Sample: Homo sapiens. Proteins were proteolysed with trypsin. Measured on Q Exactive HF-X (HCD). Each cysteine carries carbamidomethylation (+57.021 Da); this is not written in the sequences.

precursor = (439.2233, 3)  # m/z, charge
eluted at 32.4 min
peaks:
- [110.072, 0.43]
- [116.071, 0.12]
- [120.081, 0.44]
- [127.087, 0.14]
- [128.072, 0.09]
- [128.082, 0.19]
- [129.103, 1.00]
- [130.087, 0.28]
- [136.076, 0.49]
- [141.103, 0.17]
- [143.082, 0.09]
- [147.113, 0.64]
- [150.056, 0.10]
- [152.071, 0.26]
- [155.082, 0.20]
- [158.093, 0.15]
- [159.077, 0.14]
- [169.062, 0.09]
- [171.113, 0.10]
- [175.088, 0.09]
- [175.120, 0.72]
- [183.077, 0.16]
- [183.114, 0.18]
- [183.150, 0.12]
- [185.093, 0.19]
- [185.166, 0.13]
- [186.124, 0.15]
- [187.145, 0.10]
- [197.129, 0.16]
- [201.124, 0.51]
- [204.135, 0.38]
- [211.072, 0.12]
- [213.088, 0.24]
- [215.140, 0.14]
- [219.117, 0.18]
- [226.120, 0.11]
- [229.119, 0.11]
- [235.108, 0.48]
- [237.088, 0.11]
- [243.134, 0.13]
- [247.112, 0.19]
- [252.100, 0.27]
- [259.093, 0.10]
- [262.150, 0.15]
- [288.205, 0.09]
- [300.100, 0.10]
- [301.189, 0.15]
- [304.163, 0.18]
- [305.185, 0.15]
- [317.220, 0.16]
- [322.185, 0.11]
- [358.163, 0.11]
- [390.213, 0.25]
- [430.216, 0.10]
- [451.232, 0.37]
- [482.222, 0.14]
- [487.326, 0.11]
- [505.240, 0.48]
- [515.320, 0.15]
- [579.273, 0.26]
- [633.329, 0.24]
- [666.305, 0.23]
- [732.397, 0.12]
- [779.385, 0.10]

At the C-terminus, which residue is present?
Arginine (R).

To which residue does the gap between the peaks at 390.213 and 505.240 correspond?
Gap 115.027: aspartate (D), residue mass 115.027.

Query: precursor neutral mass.
It is 1314.648 Da, since (m/z − 1.00728) × 3 gives that value.

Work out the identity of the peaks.
- y_1 +R, 175.120
- y_2 +S, 262.150
- y_3 +Q, 390.213
- y_4 +D, 505.240
- y_5 +K, 633.329
- y_6 +V, 732.397
- b_2 +PD, 213.088
- y_1-NH3, 158.093
- a_2, 185.093

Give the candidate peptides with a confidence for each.
* PDIEEVKDQSR - 0.99

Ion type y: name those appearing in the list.
y1, y2, y3, y4, y5 and y6.

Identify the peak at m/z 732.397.
The ion y_6 gives the peak at m/z 732.397; it corresponds to the last 6 residues (VKDQSR), charge 1+.

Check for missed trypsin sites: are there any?
The number of missed sites is 1: after K7.